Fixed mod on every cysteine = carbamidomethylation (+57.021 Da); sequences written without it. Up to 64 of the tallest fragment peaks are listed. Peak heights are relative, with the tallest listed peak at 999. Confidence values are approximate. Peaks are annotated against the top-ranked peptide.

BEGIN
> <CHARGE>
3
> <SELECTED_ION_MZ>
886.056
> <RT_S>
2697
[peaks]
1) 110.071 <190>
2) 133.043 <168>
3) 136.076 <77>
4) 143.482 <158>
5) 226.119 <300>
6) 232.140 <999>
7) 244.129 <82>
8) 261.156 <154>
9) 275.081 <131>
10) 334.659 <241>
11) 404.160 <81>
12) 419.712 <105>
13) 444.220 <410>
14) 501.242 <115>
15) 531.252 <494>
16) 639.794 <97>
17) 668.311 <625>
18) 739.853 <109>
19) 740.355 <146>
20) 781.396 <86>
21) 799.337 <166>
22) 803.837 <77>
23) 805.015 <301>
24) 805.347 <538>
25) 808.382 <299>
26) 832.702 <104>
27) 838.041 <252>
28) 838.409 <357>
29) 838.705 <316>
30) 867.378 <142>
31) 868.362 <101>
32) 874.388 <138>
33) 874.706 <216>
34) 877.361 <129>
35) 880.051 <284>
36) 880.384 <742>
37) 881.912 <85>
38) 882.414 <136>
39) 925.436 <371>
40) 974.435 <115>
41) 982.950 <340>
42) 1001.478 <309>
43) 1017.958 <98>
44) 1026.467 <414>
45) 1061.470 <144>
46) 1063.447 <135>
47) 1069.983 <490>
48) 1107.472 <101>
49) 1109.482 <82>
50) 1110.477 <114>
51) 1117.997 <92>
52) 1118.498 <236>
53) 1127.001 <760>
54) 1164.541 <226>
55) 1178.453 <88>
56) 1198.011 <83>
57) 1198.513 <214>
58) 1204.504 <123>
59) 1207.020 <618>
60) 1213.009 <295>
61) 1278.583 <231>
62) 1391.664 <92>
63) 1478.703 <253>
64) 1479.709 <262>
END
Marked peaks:
m/z 110.071: immonium H
m/z 133.043: immonium C(cam)
m/z 136.076: immonium Y
m/z 226.119: b3-H2O
m/z 232.140: y2
m/z 244.129: b3
m/z 275.081: int(CN)
m/z 334.659: y6 2+
m/z 404.160: b4
m/z 419.712: y8 2+
m/z 444.220: y4
m/z 501.242: y9 2+
m/z 531.252: y5
m/z 639.794: y11 2+
m/z 668.311: y6
m/z 739.853: y13 2+
m/z 740.355: y13 2+ isotope
m/z 781.396: y7
m/z 805.015: y21 3+
m/z 805.347: y21 3+ isotope
m/z 808.382: y14 2+
m/z 838.041: y22 3+
m/z 838.409: y8
m/z 880.051: precursor-H2O 3+
m/z 880.384: precursor-NH3 3+
m/z 881.912: y15 2+
m/z 882.414: y15 2+ isotope
m/z 925.436: y16 2+
m/z 974.435: y17-NH3 2+
m/z 982.950: y17 2+
m/z 1001.478: y9
m/z 1017.958: y18-NH3 2+
m/z 1026.467: y18 2+
m/z 1061.470: y19-NH3 2+
m/z 1063.447: b19 2+
m/z 1069.983: y19 2+
m/z 1117.997: y20-H2O 2+
m/z 1118.498: y20-NH3 2+
m/z 1127.001: y20 2+
m/z 1164.541: y10
m/z 1178.453: b11
m/z 1198.011: y21-H2O 2+
m/z 1198.513: y21-NH3 2+
m/z 1204.504: b22-NH3 2+
m/z 1207.020: y21 2+
m/z 1213.009: b22 2+
m/z 1278.583: y11
m/z 1391.664: y12
m/z 1478.703: y13
m/z 1479.709: y13 isotope
Proposed sequence: GSVCNSSN[Deamidated]SFHSLNYYGIHSPDGR 99%
Modifications: deamidation on N8
Elemental formula: C112H162N34O40S
Theoretical neutral mass: 2655.1408 Da
Matched intensity: 87%
Order not shown by the fragments: G1-S2, P21-D22, G23-R24

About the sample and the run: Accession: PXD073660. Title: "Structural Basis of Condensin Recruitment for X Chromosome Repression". Derived from Caenorhabditis elegans. The study asks how the C. elegans dosage compensation condensin IDC is recruited to the X chromosomes and identifies SDC-3 as an adaptor binding the DPY-27 elbow. Purified recombinant condensin IDC subcomplexes and SDC-3 fragments were cross-linked with BS3 and analysed by cross-linking mass spectrometry to support cryo-EM structural modelling. Sample conditions: treatment: BS3 cross-linking; dose: 0.5 mM BS3; extract: in-gel trypsin digest of cross-linked bands. Protease for the digest: trypsin. The instrument used was Orbitrap Ascend.